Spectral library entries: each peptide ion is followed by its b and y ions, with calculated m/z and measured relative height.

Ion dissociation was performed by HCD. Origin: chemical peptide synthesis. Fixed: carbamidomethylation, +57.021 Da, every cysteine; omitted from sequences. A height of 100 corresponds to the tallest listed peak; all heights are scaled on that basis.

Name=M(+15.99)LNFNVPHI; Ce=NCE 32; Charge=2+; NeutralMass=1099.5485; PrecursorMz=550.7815
> 366.214;100 "y3"
> 840.436;27 "y7"
> 261.127;22 "b2"
> 269.161;20 "y2"
> 726.393;14 "y6"
> 375.170;10 "b3"
> 579.325;9 "y5"
> 465.282;7 "y4"
> 132.102;6 "y1"
> 953.520;5 "y8"
> 735.349;3 "b6"
> 522.238;2 "b4"
> 636.281;2 "b5"
> 832.402;1 "b7"
> 485.234;1 "b8^2"
END

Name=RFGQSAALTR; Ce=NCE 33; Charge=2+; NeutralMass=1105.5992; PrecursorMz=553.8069
> 175.119;100 "y1"
> 950.505;88 "y9"
> 803.437;76 "y8"
> 718.363;71 "b7"
> 831.447;62 "b8"
> 932.495;49 "b9"
> 647.326;24 "b6"
> 618.357;15 "y6"
> 466.751;12 "b9^2"
> 531.325;10 "y5"
> 359.685;10 "b7^2"
> 276.167;9 "y2"
> 576.289;8 "b5"
> 746.416;7 "y7"
> 460.288;5 "y4"
> 361.198;3 "b3"
> 489.257;3 "b4"
> 416.227;3 "b8^2"
> 324.167;3 "b6^2"
> 304.177;3 "b2"
> 389.251;2 "y3"
END

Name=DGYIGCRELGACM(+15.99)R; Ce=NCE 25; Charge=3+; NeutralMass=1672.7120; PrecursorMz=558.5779
> 613.265;100 "y10^2"
> 669.807;65 "y11^2"
> 336.119;25 "b3"
> 610.244;10 "y5"
> 584.755;7 "y9^2"
> 751.339;5 "y12^2"
> 449.203;3 "b4"
> 173.056;2 "b2"
> 504.739;2 "y8^2"
> 482.185;2 "y3"
> 951.399;1 "b8"
> 476.203;1 "b8^2"
> 723.328;1 "y6"
> 553.222;1 "y4"
> 305.625;1 "y5^2"
> 779.850;1 "y13^2"
> 362.167;1 "y6^2"
> 277.115;1 "y4^2"
> 532.745;1 "b9^2"
> 506.225;1 "b5"
> 175.119;1 "y1"
> 1064.483;1 "b9"
> 852.370;1 "y7"
> 241.596;1 "y3^2"
> 322.154;1 "y2"
> 561.256;1 "b10^2"
> 411.682;1 "b7^2"
> 1121.504;1 "b10"
> 822.356;1 "b7"
END

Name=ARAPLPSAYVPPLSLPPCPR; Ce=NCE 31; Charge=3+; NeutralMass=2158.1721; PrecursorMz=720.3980
> 567.310;100 "y10^2"
> 1026.573;37 "b10"
> 1133.614;34 "y10"
> 626.308;34 "y5"
> 927.505;21 "b9"
> 1036.561;15 "y9"
> 764.441;14 "b8"
> 826.424;9 "y7"
> 464.256;6 "b9^2"
> 382.724;5 "b8^2"
> 175.119;5 "y1"
> 939.508;5 "y8"
> 518.784;4 "y9^2"
> 739.392;4 "y6"
> 313.658;4 "y5^2"
> 509.319;3 "b5"
> 710.901;3 "b14^2"
> 529.255;2 "y4"
> 513.790;2 "b10^2"
> 272.172;2 "y2"
> 944.511;1 "b18^2"
> 693.404;1 "b7"
> 562.317;1 "b11^2"
> 299.183;1 "b3"
> 1232.682;1 "y11"
> 347.206;1 "b7^2"
END

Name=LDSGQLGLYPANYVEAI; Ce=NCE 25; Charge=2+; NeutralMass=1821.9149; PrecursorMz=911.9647
> 876.446;100 "y8"
> 947.483;87 "b9"
> 1039.510;52 "y9"
> 784.420;50 "b8"
> 1229.616;32 "b12"
> 1392.679;31 "b13"
> 203.139;23 "y2"
> 614.314;20 "b6"
> 671.336;18 "b7"
> 132.102;17 "y1"
> 501.230;17 "b5"
> 332.182;14 "y3"
> 229.118;14 "b2"
> 1491.748;11 "b14"
> 1115.573;8 "b11"
> 431.250;5 "y4"
> 1209.615;5 "y11"
> 1620.790;4 "b15"
> 594.313;3 "y5"
> 316.150;2 "b3"
> 1691.828;2 "b16"
> 1322.699;2 "y12"
> 1044.536;2 "b10"
> 1152.594;1 "y10"
END

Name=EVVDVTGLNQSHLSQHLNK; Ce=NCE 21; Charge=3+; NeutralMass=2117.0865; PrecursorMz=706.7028
> 788.913;100 "y14^2"
> 895.961;53 "y16^2"
> 945.495;53 "y17^2"
> 738.389;52 "y13^2"
> 229.118;27 "b2"
> 838.447;24 "y15^2"
> 653.337;10 "y11^2"
> 443.214;8 "b4"
> 542.282;7 "b5"
> 328.187;7 "b3"
> 709.879;6 "y12^2"
> 643.330;3 "b6"
> 700.351;2 "b7"
> 261.156;2 "y2"
> 726.389;1 "y6"
> 596.315;1 "y10^2"
> 813.435;1 "b8"
> 532.286;1 "y9^2"
> 147.113;1 "y1"
> 511.299;1 "y4"
> 374.240;1 "y3"
> 995.029;1 "y18^2"
> 976.532;1 "y8"
> 488.770;1 "y8^2"
> 639.357;1 "y5"
END

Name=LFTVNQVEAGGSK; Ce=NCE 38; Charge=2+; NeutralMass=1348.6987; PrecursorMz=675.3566
> 419.225;100 "y5"
> 261.160;100 "b2"
> 548.267;90 "y6"
> 889.437;82 "y9"
> 348.188;74 "y4"
> 647.336;69 "y7"
> 362.207;43 "b3"
> 1089.553;31 "y11"
> 147.113;25 "y1"
> 988.506;23 "y10"
> 775.394;22 "y8"
> 291.166;17 "y3"
> 234.145;15 "y2"
> 1236.622;4 "y12"
END

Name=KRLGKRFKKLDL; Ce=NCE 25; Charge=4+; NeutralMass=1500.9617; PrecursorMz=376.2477
> 458.630;100 "y11^3"
> 457.630;75 "b11^3"
> 132.102;37 "y1"
> 419.287;24 "b10^3"
> 247.129;11 "y2"
> 552.848;10 "y9^2"
> 609.390;10 "y10^2"
> 406.596;7 "y10^3"
> 524.337;7 "y8^2"
> 571.885;7 "b9^2"
> 507.838;7 "b8^2"
> 381.593;5 "b9^3"
> 368.901;3 "y9^3"
> 460.290;3 "y7^2"
> 247.173;3 "b6^3"
> 763.471;3 "y6"
END

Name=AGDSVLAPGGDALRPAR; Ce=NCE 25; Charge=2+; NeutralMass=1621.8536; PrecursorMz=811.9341
> 690.391;100 "y14^2"
> 683.431;24 "y6"
> 1009.554;19 "y10"
> 614.314;14 "b7"
> 343.209;9 "y3"
> 505.281;9 "y10^2"
> 940.437;8 "b11"
> 1280.659;6 "b14"
> 540.799;6 "y11^2"
> 747.905;6 "y15^2"
> 175.119;5 "y1"
> 597.341;5 "y12^2"
> 543.277;4 "b6"
> 1080.591;4 "y11"
> 430.193;4 "b5"
> 1448.749;3 "b16"
> 1193.675;3 "y12"
> 646.875;2 "y13^2"
> 331.125;2 "b4"
END

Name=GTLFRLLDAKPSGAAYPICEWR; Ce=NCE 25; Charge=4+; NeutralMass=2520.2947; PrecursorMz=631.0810
> 430.708;100 "y6^2"
> 749.922;64 "b15^2"
> 831.454;51 "b16^2"
> 650.271;51 "y4"
> 860.408;48 "y6"
> 763.356;15 "y5"
> 801.498;13 "b7"
> 987.562;12 "b9"
> 714.404;9 "b14^2"
> 916.525;7 "b8"
> 490.241;6 "y3"
> 361.198;6 "y2"
> 512.239;6 "y7^2"
> 325.639;5 "y4^2"
> 936.523;3 "b18^2"
> 688.414;3 "b6"
> 788.416;3 "y20^3"
> 575.330;3 "b5"
> 175.119;2 "y1"
> 1115.657;2 "b10"
> 500.284;2 "b15^3"
> 159.076;2 "b2"
> 586.989;1 "b17^3"
> 860.909;1 "y15^2"
> 554.638;1 "b16^3"
> 494.285;1 "b9^2"
> 1023.472;1 "y7"
> 678.885;1 "b13^2"
> 401.253;1 "b7^2"
> 419.229;1 "b4"
> 624.684;1 "b18^3"
> 476.605;1 "b14^3"
> 382.181;1 "y5^2"
> 558.332;1 "b10^2"
> 272.160;1 "b3"
> 611.970;1 "y16^3"
END

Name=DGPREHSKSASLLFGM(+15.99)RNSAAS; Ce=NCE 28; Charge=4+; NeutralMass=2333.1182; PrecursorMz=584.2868
> 720.020;100 "b20^3"
> 106.050;79 "y1"
> 689.857;78 "b13^2"
> 696.341;75 "b19^3"
> 633.315;69 "b12^2"
> 714.351;66 "y14^2"
> 743.699;54 "b21^3"
> 177.087;40 "y2"
> 763.392;19 "b14^2"
> 460.241;13 "b13^3"
> 809.357;13 "y8"
> 667.330;13 "b18^3"
> 454.223;11 "b8^2"
> 692.311;8 "b6"
> 576.773;8 "b11^2"
> 956.425;8 "y9"
> 533.257;7 "b10^2"
> 478.716;7 "y9^2"
> 577.282;6 "b16^3"
> 629.316;6 "b17^3"
> 740.371;5 "y21^3"
> 497.739;5 "b9^2"
> 519.268;4 "y15^3"
> 791.902;4 "b15^2"
> 509.263;4 "b14^3"
> 605.300;4 "y6"
> 390.175;3 "b7^2"
> 422.546;3 "b12^3"
> 535.258;3 "y10^2"
> 528.271;2 "b15^3"
> 405.182;2 "y8^2"
END

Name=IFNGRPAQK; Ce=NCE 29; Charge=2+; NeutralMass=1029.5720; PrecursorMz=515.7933
> 770.427;100 "y7"
> 459.251;69 "y8^2"
> 917.495;42 "y8"
> 261.160;26 "b2"
> 147.113;21 "y1"
> 656.384;20 "y6"
> 884.474;17 "b8"
> 385.717;13 "y7^2"
> 588.325;11 "b5"
> 443.261;10 "y4"
> 756.415;3 "b7"
> 375.203;2 "b3"
END